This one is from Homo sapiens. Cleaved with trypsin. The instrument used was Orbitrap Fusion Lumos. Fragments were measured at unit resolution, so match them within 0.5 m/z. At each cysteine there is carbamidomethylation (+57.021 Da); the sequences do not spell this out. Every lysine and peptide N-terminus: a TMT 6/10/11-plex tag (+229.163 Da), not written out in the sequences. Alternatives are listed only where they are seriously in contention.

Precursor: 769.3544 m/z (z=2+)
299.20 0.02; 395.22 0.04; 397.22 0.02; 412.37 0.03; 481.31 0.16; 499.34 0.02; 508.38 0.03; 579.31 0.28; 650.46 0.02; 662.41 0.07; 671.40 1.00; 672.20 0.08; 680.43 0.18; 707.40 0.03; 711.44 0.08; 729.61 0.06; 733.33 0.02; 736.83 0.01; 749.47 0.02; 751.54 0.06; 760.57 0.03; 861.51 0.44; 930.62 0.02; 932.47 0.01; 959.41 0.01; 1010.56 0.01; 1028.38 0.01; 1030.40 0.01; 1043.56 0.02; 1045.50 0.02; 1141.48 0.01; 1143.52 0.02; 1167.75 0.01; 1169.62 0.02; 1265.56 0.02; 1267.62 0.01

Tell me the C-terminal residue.
Arginine [R].

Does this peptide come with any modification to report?
Yes, specifically phosphorylation on S1 and phosphorylation on S3.

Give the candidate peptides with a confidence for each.
S(ph)LS(ph)PGGAALGYR
Confidence: 99%

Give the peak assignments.
395.22: y3, 397.22: b1, 412.37: b2-H3PO4, 508.38: y4, 579.31: y5 or b3-H3PO4, 650.46: y6, 707.40: y7, 733.33: b5-H3PO4, 760.57: prec-H2O²⁺, 861.51: y9, 932.47: b8-H3PO4, 959.41: b7, 1043.56: y11-H3PO4, 1045.50: b9-H3PO4, 1143.52: b9, 1265.56: b11-H3PO4

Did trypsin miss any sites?
No missed sites.

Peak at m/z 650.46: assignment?
m/z 650.46 = y6; the last 6 residues (AALGYR), charge 1+.

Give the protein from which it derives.
RNA-binding protein 15 (RBM15, Q96T37), residues 292 to 303.

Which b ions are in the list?
b1, b7 and b9.